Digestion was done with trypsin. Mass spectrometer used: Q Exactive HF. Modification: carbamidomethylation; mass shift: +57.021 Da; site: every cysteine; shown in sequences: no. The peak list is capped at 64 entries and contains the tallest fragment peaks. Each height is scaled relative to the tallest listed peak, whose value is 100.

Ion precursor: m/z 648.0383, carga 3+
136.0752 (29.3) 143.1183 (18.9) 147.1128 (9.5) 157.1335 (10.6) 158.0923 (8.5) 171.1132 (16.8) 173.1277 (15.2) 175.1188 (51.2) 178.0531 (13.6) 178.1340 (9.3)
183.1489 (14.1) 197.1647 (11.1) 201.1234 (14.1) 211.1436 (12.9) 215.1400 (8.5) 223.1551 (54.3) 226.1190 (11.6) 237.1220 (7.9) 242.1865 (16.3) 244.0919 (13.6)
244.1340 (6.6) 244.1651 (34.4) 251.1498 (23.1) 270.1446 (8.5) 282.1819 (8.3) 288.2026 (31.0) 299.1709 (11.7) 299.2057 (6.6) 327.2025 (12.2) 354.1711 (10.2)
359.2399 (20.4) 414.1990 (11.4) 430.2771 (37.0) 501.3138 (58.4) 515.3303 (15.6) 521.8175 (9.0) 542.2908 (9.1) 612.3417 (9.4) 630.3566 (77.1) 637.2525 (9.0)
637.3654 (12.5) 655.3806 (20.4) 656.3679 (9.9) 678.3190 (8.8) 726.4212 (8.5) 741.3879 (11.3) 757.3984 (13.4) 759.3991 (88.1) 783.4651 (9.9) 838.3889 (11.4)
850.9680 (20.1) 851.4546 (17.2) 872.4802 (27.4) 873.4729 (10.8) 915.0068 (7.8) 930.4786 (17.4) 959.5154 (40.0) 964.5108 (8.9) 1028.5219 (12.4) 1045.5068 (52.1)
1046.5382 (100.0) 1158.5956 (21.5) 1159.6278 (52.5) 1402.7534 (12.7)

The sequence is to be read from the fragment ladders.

Given a precursor m/z of 648.0383 and a charge of 3+, the neutral mass equals 1941.093 Da.

Take water plus a proton (19.018) as the start and read the y series from the C-terminus:
y1 175.1188: +156.1010 = R
y2 288.2026: +113.0838 = L/I
y3 359.2399: +71.0373 = A
y4 430.2771: +71.0372 = A
y5 501.3138: +71.0367 = A
y6 630.3566: +129.0428 = E
y7 759.3991: +129.0425 = E
y8 872.4802: +113.0811 = L/I
y9 959.5154: +87.0352 = S
y10 1046.5382: +87.0228 = S
y11 1159.6278: +113.0896 = L/I
y13 1402.7534: +243.1256 = possibly D + K, or R + S
Delta (MH+ - last y): 539.35 = an open gap

b ions read from the N-terminal end; the starting point is a proton (1.007):
b2 242.1865: +241.1792 = possibly K + L/I
b3 299.2057: +57.0192 = G
b(n) 655.3806: +356.1749 = an open gap
b(n) 783.4651: +128.0845 = K

Across the two ladders, b 299.2057 to the complement of y 1402.7534: 241.15 = possibly L/I + Q
Across the two ladders, b 655.3806 to the complement of y 1402.7534: 115.03 = D

Result: [241.1792 Da]G[241.15 Da]DKLSSLEEAAALR, incomplete where a mass is shown. Any L could be I.

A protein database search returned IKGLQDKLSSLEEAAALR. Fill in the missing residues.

Gap 241.1792 -> IK (241.179)
Gap 241.15 -> LQ (241.143)
Its calculated mass is 1941.089 Da, and the precursor gives 1941.093.

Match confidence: confident
Assigned peaks:
y10	1046.5382
y7	759.3991
y6	630.3566
y5	501.3138
y11	1159.6278
y1	175.1188
y9	959.5154
y4	430.2771
y2	288.2026
y8	872.4802
y3	359.2399
b6	655.3806
y16++	850.9680
int. GL-CO	143.1183
int. GL	171.1132
b2	242.1865
int. LS-CO	173.1277
int. LS	201.1234
int. QD	244.0919
y14-NH3++	757.3984
y13	1402.7534
b6-H2O	637.3654
int. AAAL	327.2025
int. GLQ	299.1709
int. GLQD	414.1990
y7-H2O	741.3879
b7	783.4651
y6-H2O	612.3417
y1-NH3	158.0923
b3-NH3	282.1819
y17++	915.0068
b3	299.2057